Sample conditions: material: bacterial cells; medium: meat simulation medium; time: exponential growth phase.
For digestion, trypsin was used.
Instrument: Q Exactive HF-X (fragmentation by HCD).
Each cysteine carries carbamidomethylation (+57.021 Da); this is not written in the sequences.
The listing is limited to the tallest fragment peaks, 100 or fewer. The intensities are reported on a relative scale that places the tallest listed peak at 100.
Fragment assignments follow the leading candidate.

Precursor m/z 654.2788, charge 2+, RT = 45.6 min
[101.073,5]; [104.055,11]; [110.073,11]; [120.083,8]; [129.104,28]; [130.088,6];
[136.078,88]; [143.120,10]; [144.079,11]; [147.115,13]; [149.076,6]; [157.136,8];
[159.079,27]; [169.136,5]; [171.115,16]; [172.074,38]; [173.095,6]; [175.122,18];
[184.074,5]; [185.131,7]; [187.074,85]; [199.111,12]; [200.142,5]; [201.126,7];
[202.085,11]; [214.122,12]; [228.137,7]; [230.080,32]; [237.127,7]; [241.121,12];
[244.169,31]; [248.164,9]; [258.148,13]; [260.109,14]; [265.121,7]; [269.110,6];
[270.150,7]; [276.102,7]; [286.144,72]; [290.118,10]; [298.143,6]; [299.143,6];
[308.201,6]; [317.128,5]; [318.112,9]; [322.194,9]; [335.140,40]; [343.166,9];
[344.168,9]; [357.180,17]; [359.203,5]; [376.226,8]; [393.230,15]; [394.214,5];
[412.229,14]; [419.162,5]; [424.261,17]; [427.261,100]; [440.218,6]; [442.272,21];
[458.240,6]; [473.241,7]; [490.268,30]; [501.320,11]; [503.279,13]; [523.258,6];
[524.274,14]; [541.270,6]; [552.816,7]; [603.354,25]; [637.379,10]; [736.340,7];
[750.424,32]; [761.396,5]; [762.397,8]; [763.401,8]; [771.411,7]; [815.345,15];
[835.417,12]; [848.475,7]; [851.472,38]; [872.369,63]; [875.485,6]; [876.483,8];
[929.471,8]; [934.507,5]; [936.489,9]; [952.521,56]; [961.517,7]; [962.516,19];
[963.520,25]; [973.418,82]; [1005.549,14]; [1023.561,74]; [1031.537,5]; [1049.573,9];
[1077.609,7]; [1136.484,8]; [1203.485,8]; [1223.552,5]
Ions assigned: 175.122 is y1 +R | 322.194 is y2 +F | 393.230 is y3 +A | 524.274 is y4 +M | 815.345 is y6 +CM | 872.369 is y7 +G | 973.418 is y8 +T | 1136.484 is y9 +Y | 172.074 is b2 +NG | 335.140 is b3 +Y | 317.128 is b3-H2O | 318.112 is b3-NH3 | 419.162 is b4-NH3 | 144.079 is a2 | 104.055 is immonium M | 120.083 is immonium F | 136.078 is immonium Y
Sequence: NGYTGCMMAFR 0.99
Modifications: only the fixed ones; Mass error: +13.3 ppm; Intensity explained: 26%; Backbone bonds with an ion: 8 of 10; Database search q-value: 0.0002; From protein: Glycosyltransferase family 2 protein (MX635_07970, A0AAW8RA42); Protein positions: 151-161; Taxon: Carnobacterium divergens; Measured neutral mass: 1306.543 Da
Likely also present: DAVATTFLNQTK, 2+, precursor 654.85. Ions: 147.115 is y1 | 187.074 is b2 | 248.164 is y2 | 286.144 is b3 | 357.180 is b4 | 376.226 is y3 | 490.268 is y4 | 603.354 is y5 | 750.424 is y6 | 851.472 is y7 | 952.521 is y8 | 1023.561 is y9